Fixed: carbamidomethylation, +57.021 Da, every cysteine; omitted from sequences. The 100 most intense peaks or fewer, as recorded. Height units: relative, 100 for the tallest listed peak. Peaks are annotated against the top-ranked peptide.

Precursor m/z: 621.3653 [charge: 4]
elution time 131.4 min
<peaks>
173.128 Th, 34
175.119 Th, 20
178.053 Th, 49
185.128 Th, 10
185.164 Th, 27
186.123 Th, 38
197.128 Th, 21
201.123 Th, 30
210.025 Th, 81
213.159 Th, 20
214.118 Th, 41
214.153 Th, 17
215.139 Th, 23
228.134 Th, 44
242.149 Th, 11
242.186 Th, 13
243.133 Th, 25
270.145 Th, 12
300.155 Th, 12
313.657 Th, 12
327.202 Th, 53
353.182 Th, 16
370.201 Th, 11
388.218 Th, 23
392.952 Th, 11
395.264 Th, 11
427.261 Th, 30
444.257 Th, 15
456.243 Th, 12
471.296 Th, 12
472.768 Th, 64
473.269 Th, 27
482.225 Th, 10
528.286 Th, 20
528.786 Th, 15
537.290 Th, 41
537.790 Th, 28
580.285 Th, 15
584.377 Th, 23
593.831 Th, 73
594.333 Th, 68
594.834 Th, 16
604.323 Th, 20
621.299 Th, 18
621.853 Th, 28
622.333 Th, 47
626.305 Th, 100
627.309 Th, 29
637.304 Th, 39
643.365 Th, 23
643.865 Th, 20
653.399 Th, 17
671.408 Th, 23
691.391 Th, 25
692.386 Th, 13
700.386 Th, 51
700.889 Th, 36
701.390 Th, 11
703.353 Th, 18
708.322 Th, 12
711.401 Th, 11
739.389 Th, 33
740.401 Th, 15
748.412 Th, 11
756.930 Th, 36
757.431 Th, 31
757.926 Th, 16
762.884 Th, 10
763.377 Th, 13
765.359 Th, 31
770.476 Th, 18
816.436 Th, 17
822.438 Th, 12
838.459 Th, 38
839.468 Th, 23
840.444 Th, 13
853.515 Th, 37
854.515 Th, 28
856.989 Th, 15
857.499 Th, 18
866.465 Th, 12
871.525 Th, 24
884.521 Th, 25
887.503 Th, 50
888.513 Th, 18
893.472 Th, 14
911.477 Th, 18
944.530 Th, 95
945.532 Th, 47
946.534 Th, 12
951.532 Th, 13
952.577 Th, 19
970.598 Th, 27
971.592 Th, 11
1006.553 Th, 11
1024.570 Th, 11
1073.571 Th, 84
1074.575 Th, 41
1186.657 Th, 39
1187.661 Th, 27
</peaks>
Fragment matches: 944.530 [y9+]; 1073.571 [y10+]; 593.831 [y11++]; 594.333 [y11++ iso1]; 472.768 [y9++]; 327.202 [b7-H2O++]; 700.386 [y13++]; 887.503 [y8+]; 945.532 [y9+ iso1]; 228.134 [internal-LN]; 537.290 [y10++]; 214.118 [internal-NV]; 1074.575 [y10+ iso1]; 1186.657 [y11+]; 186.123 [internal-NV-CO]; 853.515 [b9-H2O+]; 700.889 [y13++ iso1]; 756.930 [y14++]; 173.128 [internal-IS-CO]; 757.431 [y14++ iso1]; 201.123 [internal-IS]; 427.261 [b9-H2O++]; 854.515 [b9-H2O+ iso1]; 537.790 [y10++ iso1]; 185.164 [internal-VL-CO]; 1187.661 [y11+ iso1]; 473.269 [y9++ iso1]; 970.598 [b10+]; 243.133 [internal-IE]; 691.391 [y6+]; 871.525 [b9+]; 388.218 [y4+]; 584.377 [b6+]; 215.139 [internal-IE-CO]; 643.365 [y12++]; 671.408 [b7+]; 197.128 [internal-PV]; 213.159 [internal-VL]; 643.865 [y12++ iso1]; 528.286 [y10-H2O++]; 952.577 [b10-H2O+]; 770.476 [b8+]; 888.513 [y8+ iso1]; 653.399 [b7-H2O+]; 594.834 [y11++ iso2]; 444.257 [y8++]; 528.786 [y10-H2O++ iso1]; 856.989 [y16++]; 242.186 [b2+]; 946.534 [y9+ iso2]; 471.296 [b5+]; 300.155 [internal-IEG]; 456.243 [internal-NVIE]; 748.412 [y14-NH3++]; 701.390 [y13++ iso2]; 185.128 [internal-AI]
Leading candidate: LKASAISVTVLNVIEGPVFRPGSK [99%]
Modified residues: none | Formula: C113H192N30O32 | Bond coverage: 15 of 23 | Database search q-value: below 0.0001 | From protein: Desmoglein-1 (DSG1, Q02413) | Protein positions: 367-390 | Stretches of unproven order: L1-K2, A3-A5, P17-V18, F19-R20, P21-K24

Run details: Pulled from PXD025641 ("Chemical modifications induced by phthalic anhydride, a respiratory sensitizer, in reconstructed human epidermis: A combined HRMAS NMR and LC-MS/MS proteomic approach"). Organism of origin: Homo sapiens. The sample: material: reconstructed human epidermis. The enzyme used for digestion was trypsin. Run on Q Exactive HF.